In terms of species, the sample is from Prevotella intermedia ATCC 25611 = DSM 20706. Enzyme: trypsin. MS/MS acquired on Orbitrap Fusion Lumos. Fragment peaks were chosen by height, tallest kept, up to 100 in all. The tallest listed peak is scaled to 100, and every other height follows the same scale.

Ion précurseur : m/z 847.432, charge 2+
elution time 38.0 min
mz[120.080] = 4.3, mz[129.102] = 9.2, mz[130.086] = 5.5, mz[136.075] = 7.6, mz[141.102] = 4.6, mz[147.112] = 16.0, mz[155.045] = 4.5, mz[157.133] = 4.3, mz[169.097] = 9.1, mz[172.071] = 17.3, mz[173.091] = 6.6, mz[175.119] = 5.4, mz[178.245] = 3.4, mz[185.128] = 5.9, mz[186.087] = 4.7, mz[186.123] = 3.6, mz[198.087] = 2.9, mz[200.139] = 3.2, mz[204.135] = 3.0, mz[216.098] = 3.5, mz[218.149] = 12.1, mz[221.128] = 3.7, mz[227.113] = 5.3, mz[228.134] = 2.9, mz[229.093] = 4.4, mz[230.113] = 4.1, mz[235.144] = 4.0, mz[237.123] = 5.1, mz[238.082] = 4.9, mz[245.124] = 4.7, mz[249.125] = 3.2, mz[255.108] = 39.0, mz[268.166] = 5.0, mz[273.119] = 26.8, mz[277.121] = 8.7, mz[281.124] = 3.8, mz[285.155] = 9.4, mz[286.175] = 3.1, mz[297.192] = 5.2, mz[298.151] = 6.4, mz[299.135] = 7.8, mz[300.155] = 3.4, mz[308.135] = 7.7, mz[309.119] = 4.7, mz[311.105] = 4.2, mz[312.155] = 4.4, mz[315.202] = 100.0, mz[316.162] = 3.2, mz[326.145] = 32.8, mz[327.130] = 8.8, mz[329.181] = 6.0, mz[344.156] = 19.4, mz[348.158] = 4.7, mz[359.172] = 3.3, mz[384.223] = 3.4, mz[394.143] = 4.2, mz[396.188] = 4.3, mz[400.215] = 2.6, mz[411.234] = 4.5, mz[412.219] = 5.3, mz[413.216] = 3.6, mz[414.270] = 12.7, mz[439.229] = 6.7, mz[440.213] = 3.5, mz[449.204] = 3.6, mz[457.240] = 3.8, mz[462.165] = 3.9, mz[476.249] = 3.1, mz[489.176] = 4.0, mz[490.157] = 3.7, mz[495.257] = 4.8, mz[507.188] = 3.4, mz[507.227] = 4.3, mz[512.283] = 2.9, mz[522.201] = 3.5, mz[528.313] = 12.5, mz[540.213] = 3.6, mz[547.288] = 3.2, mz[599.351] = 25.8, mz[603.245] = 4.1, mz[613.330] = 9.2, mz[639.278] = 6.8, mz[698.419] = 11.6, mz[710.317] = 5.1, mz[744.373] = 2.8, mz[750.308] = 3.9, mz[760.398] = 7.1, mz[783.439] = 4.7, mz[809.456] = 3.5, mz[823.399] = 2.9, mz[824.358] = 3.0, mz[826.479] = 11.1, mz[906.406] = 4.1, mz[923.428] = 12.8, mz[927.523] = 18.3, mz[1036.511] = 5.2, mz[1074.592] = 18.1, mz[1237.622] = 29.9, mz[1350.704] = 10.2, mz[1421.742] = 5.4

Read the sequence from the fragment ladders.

With m/z 847.432 and charge 2+, the precursor has a neutral mass of 1692.849 Da.

Stepping through the y ions from the C-terminus, beginning from water plus a proton (19.018):
y1 147.112: +128.094 = K
y2 218.149: +71.037 = A
y3 315.202: +97.053 = P
y4 414.270: +99.068 = V
y5 528.313: +114.043 = N
y6 599.351: +71.038 = A
y7 698.419: +99.068 = V
y8 826.479: +128.060 = Q
y9 927.523: +101.044 = T
y10 1074.592: +147.069 = F
y11 1237.622: +163.030 = M(+31.99)
y12 1350.704: +113.082 = L/I
y13 1421.742: +71.038 = A
How far from the last y ion to MH+? 272.11 = an unassigned stretch

b series (read from the N-terminus; start 1.007, a proton):
b2 172.071: +171.064 = a mass that would fit G + N
b3 273.119: +101.048 = T
b4 344.156: +71.037 = A
b5 457.240: +113.084 = L/I

Reading, N- to C-terminus: <171.064>TALM[Dioxidation]FTQVANVPAK (unresolved stretches are given as masses). L is written for L/I.

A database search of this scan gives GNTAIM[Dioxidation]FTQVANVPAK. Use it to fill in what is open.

GN accounts for the 171.064 gap (calc. 171.064).
Calculated mass 1692.851 Da; observed 1692.849 Da.

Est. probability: 0.90
Fragment assignments: 120.080 [immonium F], 129.102 [y1-H2O], 130.086 [y1-NH3], 141.102 [int. PA-CO], 147.112 [y1], 155.045 [b2-NH3], 157.133 [int. AI-CO], 169.097 [int. PA], 172.071 [b2], 173.091 [int. TA], 185.128 [int. AI], 186.087 [int. AN], 198.087 [int. NT-H2O], 200.139 [y2-H2O], 216.098 [int. NT], 218.149 [y2], 221.128 [int. FT-CO], 228.134 [int. QV], 230.113 [int. TQ], 245.124 [a3], 249.125 [int. FT], 255.108 [b3-H2O], 268.166 [int. VPA], 273.119 [b3], 277.121 [int. IM[Dioxidation]], 285.155 [int. VAN], 286.175 [int. TAI], 297.192 [y3-H2O], 311.105 [int. M[Dioxidation]F], 315.202 [y3], 316.162 [a4], 326.145 [b4-H2O], 327.130 [b4-NH3], 329.181 [int. TQV], 344.156 [b4], 348.158 [int. AIM[Dioxidation]], 384.223 [int. VANV], 400.215 [int. NTAI], 413.216 [int. QVAN], 414.270 [y4], 439.229 [b5-H2O], 440.213 [b5-NH3], 449.204 [int. TAIM[Dioxidation]], 457.240 [b5], 476.249 [int. FTQV], 528.313 [y5], 540.213 [int. M[Dioxidation]FTQ], 599.351 [y6], 603.245 [b6-NH3], 698.419 [y7], 750.308 [b7-NH3], 809.456 [y8-NH3], 826.479 [y8], 927.523 [y9], 1074.592 [y10], 1237.622 [y11], 1350.704 [y12], 1421.742 [y13]